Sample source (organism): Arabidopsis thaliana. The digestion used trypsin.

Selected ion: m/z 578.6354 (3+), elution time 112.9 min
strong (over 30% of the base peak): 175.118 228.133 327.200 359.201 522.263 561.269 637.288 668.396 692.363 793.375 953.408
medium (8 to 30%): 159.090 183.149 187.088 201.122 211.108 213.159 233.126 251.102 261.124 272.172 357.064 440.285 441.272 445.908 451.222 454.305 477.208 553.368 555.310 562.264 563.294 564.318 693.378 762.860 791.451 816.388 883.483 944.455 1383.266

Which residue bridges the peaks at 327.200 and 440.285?
The gap comes to 113.085. The residue that fits is leucine or isoleucine (L/I), residue mass 113.084.

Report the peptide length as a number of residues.
Peptide length = 15 residues.

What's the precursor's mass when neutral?
1732.884 Da, the result of (m/z minus 1.00728) times 3.

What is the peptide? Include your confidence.
VQVLIDIC(cam)GVDYPSR (prob. 99%)

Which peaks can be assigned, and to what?
175.12 = y(1) | 211.11 = b(2)-NH3 | 213.16 = internal VL | 228.13 = b(2) | 233.13 = internal YP-CO | 261.12 = internal YP | 327.20 = b(3) | 359.20 = y(3) | 440.29 = b(4) | 477.21 = y(8)^2 | 522.26 = y(4) | 553.37 = b(5) | 637.29 = y(5) | 668.40 = b(6) | 793.38 = y(7) | 953.41 = y(8)

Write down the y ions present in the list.
y1, y3, y4, y5, y7 and y8.

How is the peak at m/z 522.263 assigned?
At m/z 522.263 the ion is y(4), which denotes the last 4 residues (YPSR), charge 1+.

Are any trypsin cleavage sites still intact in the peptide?
No, none.